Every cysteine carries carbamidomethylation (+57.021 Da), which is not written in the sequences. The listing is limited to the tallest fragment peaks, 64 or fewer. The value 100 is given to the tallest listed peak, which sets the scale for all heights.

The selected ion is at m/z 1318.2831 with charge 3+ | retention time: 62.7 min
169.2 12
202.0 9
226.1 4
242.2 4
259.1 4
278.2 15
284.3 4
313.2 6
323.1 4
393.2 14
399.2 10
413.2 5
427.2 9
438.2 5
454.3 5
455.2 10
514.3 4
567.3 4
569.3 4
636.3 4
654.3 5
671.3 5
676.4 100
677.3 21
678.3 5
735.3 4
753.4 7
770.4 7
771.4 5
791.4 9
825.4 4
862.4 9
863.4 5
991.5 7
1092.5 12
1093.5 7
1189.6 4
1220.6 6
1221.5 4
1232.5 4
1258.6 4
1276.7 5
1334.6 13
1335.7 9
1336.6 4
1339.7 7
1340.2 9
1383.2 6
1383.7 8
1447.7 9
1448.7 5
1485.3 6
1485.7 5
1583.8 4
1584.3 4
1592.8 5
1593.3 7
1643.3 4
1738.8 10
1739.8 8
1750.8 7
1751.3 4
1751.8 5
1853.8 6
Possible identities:
1. NSGPVSEVNTGFSPEVKEELNGSFLNQTEADPSVDMK | almost certain, 99%
Modifications: none; Calculated mass: 3951.8320 Da; Error: -1.2 ppm; Intensity explained: 69%; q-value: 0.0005; From protein: Serine/arginine repetitive matrix protein 2 (Srrm2, Q8BTI8); Taxon: Mus musculus; Observed mass: 3951.827 Da; Residues whose order the peaks leave open: N1-S2, P4-V5, S6-E7, N9-F12, P14-N21, G22-F24, P32-V34, M36-K37
Fragment annotation:
| m/z | ion |
|---|---|
| 202.0 | b(2) |
| 242.2 | b(3)-17 |
| 259.1 | b(3) |
| 278.2 | y(2) |
| 393.2 | y(3) |
| 427.2 | a(5) |
| 438.2 | b(5)-17 |
| 455.2 | b(5) |
| 514.3 | a(6) |
| 654.3 | b(7)-17 |
| 671.3 | b(7) |
| 676.4 | y(6) |
| 677.3 | y(6) isotope |
| 753.4 | b(8)-17 |
| 770.4 | b(8) |
| 791.4 | y(7) |
| 862.4 | y(8) |
| 863.4 | y(8) isotope |
| 991.5 | y(9) |
| 1092.5 | y(10) |
| 1093.5 | y(10) isotope |
| 1189.6 | b(12) |
| 1220.6 | y(11) |
| 1221.5 | y(11) isotope |
| 1258.6 | b(13)-18 |
| 1276.7 | b(13) |
| 1334.6 | y(12) |
| 1335.7 | y(12) isotope |
| 1383.2 | y(25)(2+) |
| 1447.7 | y(13) |
| 1448.7 | y(13) isotope |
| 1485.7 | b(15)-17 |
| 1738.8 | y(16) |
| 1739.8 | y(16) isotope |

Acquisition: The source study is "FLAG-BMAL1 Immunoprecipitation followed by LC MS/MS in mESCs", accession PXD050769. The material is from Mus musculus. Conditions of this sample: strain: embryonic stem cells; material: nuclear extract; genotype: FLAG-BMAL1 expressing; treatment: anti-FLAG immunoprecipitation; extract: anti-FLAG pull-down, on-bead tryptic digest. Proteolysis: trypsin. Fragmentation by HCD; spectra measured on LTQ Orbitrap. Fragment tolerance: 0.5 m/z.